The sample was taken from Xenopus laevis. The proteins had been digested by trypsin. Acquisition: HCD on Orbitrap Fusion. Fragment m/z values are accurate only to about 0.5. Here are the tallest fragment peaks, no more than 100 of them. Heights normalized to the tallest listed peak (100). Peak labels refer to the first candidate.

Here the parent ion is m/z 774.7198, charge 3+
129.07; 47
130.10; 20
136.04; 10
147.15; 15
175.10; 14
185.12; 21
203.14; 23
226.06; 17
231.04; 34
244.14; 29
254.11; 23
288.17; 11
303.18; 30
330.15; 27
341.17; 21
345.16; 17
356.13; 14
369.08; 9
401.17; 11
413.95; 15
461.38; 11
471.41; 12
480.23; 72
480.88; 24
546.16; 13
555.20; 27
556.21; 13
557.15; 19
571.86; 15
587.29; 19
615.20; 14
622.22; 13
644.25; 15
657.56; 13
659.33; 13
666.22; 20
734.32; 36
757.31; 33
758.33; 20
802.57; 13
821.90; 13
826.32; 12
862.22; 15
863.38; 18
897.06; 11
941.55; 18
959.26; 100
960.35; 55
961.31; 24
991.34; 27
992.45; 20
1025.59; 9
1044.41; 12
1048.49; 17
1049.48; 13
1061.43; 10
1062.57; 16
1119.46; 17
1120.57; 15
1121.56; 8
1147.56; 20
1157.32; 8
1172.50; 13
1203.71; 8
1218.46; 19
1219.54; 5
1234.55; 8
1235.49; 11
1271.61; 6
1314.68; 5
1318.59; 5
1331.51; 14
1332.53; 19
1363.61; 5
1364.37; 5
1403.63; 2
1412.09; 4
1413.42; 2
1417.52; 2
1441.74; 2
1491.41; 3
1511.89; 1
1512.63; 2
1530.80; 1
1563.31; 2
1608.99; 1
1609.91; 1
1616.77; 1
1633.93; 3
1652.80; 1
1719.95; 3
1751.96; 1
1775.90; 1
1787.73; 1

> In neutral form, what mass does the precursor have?
2321.138 Da [(m/z − 1.00728) × 3].

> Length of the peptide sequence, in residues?
22 residues in total.

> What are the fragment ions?
147.15 y1+ +K, 244.14 y2+ +P, 345.16 y3+ +T, 546.16 y5+ +SN, 734.32 y7+ +ST, 862.22 y8+ +Q, 959.26 y9+ +P, 480.23 y9++, 1147.56 y11+ +ST, 1234.55 y12+ +S, 1331.51 y13+ +P, 666.22 y13++, 1061.43 y20++, 587.29 b5+, 644.25 b6+ +G, 757.31 b7+ +I, 991.34 b9+ +SF, 1363.61 b13+, 129.07 y1-H2O+, 226.06 y2-H2O+, 1314.68 y13-NH3+, 826.32 b8-H2O+, 758.33 b7+ M+1, 960.35 y9+ M+1, 992.45 b9+ M+1

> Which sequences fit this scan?
SLKEEGISFPSSTPQSTSNTPK
Probability: 0.99
Close rivals: nothing close

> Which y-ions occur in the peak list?
y1, y2, y3, y5, y7, y8, y9, y11, y12, y13 and y20.

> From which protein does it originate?
Signal transducing adapter molecule 2 (stam2.L, A0A1L8EVW6), residues 134 to 155.

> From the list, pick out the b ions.
b5, b6, b7, b9 and b13.